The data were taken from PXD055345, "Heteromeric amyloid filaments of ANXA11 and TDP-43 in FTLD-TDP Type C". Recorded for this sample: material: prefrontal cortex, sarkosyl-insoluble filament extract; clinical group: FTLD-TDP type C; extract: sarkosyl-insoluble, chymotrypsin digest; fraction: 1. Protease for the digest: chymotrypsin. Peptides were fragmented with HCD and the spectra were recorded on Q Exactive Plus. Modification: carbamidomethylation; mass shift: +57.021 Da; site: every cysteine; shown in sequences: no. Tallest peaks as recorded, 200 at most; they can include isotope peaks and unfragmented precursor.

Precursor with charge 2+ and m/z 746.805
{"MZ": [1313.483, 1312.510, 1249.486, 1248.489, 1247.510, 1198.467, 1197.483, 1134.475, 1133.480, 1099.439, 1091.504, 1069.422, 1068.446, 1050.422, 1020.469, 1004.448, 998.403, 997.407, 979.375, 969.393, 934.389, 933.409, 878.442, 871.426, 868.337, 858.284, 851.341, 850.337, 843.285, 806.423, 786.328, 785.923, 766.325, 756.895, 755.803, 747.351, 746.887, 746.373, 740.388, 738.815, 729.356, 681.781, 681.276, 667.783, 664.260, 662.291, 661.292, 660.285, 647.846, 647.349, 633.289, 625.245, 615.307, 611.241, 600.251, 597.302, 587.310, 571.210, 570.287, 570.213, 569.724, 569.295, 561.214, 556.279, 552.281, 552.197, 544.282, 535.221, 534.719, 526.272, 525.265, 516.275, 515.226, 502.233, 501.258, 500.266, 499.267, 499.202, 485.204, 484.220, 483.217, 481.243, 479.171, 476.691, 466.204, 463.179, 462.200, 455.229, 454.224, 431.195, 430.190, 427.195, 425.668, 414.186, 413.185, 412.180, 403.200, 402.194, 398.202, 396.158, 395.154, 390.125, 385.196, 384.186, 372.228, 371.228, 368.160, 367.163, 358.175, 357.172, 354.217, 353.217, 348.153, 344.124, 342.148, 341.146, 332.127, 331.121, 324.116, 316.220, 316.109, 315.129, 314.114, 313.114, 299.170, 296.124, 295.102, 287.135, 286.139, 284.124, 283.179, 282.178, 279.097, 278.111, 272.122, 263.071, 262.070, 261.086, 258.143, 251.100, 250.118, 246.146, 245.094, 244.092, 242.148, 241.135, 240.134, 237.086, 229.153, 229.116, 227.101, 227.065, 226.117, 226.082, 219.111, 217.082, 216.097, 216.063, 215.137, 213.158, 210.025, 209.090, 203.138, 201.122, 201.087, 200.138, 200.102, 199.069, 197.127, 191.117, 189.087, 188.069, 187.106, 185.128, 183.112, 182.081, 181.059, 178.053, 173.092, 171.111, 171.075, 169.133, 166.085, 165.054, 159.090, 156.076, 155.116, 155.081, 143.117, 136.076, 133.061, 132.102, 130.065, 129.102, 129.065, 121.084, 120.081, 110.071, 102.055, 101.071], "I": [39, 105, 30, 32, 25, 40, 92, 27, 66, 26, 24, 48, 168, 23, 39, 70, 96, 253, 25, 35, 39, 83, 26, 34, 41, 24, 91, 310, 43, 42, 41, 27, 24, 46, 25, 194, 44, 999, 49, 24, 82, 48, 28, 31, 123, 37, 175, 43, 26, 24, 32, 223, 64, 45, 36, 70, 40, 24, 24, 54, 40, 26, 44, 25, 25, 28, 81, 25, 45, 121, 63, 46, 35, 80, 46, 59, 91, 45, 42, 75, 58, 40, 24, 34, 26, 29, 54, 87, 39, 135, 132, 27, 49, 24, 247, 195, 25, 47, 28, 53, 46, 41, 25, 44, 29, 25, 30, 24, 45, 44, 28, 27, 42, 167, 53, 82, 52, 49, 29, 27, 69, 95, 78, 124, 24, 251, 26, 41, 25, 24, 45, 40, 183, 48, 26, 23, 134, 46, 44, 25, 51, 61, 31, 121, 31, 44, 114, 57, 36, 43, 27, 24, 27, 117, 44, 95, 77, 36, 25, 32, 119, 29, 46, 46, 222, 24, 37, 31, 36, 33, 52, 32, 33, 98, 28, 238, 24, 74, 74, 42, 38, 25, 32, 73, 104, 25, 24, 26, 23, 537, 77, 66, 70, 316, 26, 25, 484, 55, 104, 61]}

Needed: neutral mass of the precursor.
Subtract 1.00728 from the m/z and multiply the result by 2: 1491.595 Da.

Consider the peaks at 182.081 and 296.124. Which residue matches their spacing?
The spacing of 114.043 matches asparagine (N), whose residue mass is 114.043.

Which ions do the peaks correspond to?
imm Y: 136.08
imm F: 120.08
b7: 850.34
b8: 997.41
y2: 296.12
y1: 182.08
y2-NH3: 279.10
b9: 1068.45
b6: 664.26
imm E: 102.06
imm W: 159.09
b8 13C: 998.40
internal-AEN: 315.13
b10: 1197.48
b7 13C: 851.34
b8-CH4SO: 933.41
b9-CH4SO: 1004.45
b10-CH4SO: 1133.48
b4: 462.20
b7 2+: 425.67
y2-H2O: 278.11
b9 2+: 534.72
b8 2+: 499.20
internal-FAE: 348.15
b6-NH3 2+: 324.12
b2-NH3: 183.11
b4-CH4SO: 398.20
b10-CH4SO 13C: 1134.48
imm F 13C: 121.08
b9 2+ 13C: 535.22
b2: 200.14
y4-NH3: 479.17
b9-H2O: 1050.42

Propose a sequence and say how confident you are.
KAM[Oxidation]DSDWFAENY
How sure: very high

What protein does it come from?
Trifunctional enzyme subunit beta, mitochondrial (HADHB, P55084), residues 391 to 402.

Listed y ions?
y1 and y2.

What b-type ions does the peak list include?
b2, b4, b6, b7, b8, b9 and b10.

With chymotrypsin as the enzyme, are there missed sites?
2 (after W7 and F8).